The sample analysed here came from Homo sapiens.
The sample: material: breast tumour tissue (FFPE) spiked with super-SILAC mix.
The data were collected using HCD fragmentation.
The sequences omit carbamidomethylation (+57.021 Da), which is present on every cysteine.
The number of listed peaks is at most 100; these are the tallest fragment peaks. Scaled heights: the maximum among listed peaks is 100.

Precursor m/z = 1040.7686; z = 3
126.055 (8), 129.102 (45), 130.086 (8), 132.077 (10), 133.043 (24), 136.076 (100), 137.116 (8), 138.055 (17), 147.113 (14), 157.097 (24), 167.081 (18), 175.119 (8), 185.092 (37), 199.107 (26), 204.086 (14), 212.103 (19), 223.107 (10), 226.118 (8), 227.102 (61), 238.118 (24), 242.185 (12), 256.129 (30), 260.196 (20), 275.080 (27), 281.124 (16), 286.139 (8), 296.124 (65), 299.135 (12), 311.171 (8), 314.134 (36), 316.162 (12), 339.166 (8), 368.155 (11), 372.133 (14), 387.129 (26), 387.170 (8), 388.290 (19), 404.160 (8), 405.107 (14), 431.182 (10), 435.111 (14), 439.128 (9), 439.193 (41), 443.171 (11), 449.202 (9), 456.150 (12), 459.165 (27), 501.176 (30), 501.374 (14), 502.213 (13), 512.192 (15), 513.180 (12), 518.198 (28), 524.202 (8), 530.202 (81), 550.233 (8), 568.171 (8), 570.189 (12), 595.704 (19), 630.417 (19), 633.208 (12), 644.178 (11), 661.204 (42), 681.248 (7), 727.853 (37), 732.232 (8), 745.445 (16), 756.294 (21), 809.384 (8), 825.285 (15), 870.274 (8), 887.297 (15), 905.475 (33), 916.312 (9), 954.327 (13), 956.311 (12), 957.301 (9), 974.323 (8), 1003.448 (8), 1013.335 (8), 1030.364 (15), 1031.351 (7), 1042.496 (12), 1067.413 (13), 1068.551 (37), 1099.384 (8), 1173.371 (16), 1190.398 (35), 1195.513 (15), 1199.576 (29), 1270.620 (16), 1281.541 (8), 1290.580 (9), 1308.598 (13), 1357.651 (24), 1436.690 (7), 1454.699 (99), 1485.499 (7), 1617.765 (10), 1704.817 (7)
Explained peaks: 147.113 -> y1 +K, 260.196 -> y2 +L, 388.290 -> y3 +K, 501.374 -> y4 +L, 630.417 -> y5 +E, 745.445 -> y6 +D, 905.475 -> y7 +C, 1199.576 -> y9 +MY, 1270.620 -> y10 +A, 1357.651 -> y11 +S, 1454.699 -> y12 +P, 727.853 -> y12²⁺, 1617.765 -> y13 +Y, 809.384 -> y13²⁺, 185.092 -> b2 +SP, 299.135 -> b3 +N, 459.165 -> b4 +C, 530.202 -> b5 +A, 756.294 -> b7 +PE, 1030.364 -> b9 +CN, 1190.398 -> b10 +C, 129.102 -> y1-H2O, 130.086 -> y1-NH3, 242.185 -> y2-H2O, 1436.690 -> y12-H2O, 167.081 -> b2-H2O, 281.124 -> b3-H2O, 512.192 -> b5-H2O, 513.180 -> b5-NH3, 1013.335 -> b9-NH3, 1173.371 -> b10-NH3, 157.097 -> a2, 199.107 -> int. PE-CO, 212.103 -> int. PN, 227.102 -> int. PE, 238.118 -> int. PSA-H2O, 256.129 -> int. PSA, 275.080 -> int. NC, 296.124 -> int. PES-H2O, 314.134 -> int. PES, 372.133 -> int. PNC, 387.170 -> int. PSAM, 405.107 -> int. CDE, 435.111 -> int. CNC, 439.128 -> int. YCD, 443.171 -> int. PNCA, 501.176 -> int. PECN, 550.233 -> int. PSAMY, 568.171 -> int. YCDE, 661.204 -> int. PECNC, 133.043 -> imm(C(cam)), 136.076 -> imm(Y)
Ranking:
1. SPNCAPECNCPESYPSAMYCDELKLK (95%)
Chemical formula: C129H198N34O46S5 | Intensity explained: 69% | Taxon: Homo sapiens | Measured neutral mass: 3119.284 Da | Residues whose order the peaks leave open: S1-P2, P6-E7, C8-N9, P11-S13, M18-Y19